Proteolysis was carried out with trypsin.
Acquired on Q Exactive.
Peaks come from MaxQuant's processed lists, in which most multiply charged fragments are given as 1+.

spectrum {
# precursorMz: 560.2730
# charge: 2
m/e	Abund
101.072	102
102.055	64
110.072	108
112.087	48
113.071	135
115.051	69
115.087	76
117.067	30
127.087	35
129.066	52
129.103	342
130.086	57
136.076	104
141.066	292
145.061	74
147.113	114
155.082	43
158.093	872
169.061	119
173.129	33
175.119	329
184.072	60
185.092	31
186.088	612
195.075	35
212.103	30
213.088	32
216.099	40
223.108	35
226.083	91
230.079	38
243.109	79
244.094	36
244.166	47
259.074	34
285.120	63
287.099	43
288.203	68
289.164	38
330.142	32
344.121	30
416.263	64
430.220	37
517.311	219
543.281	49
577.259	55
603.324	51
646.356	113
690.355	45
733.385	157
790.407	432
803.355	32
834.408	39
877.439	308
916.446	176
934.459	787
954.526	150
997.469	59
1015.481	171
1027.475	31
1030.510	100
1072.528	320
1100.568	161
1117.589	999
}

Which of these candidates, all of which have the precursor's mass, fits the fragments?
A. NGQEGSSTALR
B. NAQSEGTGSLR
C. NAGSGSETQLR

NAGSGSETQLR, candidate C.

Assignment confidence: 0.99
Marked peaks: imm(Q) = 101.072; imm(E) = 102.055; imm(R-NH3) = 112.087; internal GS-CO = 117.067; internal AG = 129.066; internal GS = 145.061; a2 = 158.093; b2-NH3 = 169.061; y1 = 175.119; b2 = 186.088; internal AGS = 216.099; b3-NH3 = 226.083; b3 = 243.109; y2 = 288.203; b4 = 330.142; y3 = 416.263; y8-H2O^2+ = 430.220; y4 = 517.311; y5 = 646.356; y6 = 733.385; y7 = 790.407; y8 = 877.439; y9-H2O = 916.446; y9 = 934.459